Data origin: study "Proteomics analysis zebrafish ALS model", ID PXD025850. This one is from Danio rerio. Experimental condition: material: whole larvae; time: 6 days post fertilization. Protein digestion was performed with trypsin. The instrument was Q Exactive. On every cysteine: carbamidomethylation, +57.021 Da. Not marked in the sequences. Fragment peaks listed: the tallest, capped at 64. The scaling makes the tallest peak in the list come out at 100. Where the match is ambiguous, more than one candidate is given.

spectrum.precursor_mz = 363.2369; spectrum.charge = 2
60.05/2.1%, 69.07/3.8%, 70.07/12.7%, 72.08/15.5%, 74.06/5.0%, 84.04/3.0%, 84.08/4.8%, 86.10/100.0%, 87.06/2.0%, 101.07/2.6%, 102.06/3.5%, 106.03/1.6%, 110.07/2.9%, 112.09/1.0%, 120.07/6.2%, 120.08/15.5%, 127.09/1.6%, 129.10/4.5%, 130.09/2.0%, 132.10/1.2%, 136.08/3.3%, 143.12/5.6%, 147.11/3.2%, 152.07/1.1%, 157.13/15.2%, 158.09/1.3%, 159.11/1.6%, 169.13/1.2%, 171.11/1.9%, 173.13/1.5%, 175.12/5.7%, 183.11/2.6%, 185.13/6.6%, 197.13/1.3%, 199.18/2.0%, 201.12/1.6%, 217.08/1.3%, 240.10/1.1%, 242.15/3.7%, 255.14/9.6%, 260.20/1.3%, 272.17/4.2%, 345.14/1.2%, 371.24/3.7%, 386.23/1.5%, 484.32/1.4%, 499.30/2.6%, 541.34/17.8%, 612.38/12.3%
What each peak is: y1 175.12 | y2 272.17 | y3 371.24 | y4 484.32 | y5 541.34 | y6 612.38 | b2 185.13 | b3 242.15 | y1-NH3 158.09 | y2-NH3 255.14 | a2 157.13 | internal GI-CO 143.12 | internal VP-CO 169.13 | internal GI 171.11 | internal VP 197.13 | imm. P 70.07 | imm. V 72.08 | imm. L/I 86.10 | imm. R-NH3 112.09
Call: IAGIVPR
Match probability: 0.95
Also possible: IAGLVPR [0.05]
These differ only by I and L, which have the same mass.
PTMs: none
Molecular formula: C33H60N10O8
Theoretical neutral mass: 724.4596 Da
Precursor mass error: -0.4 ppm
Matched intensity: 72%
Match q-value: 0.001
Stretches of unproven order: none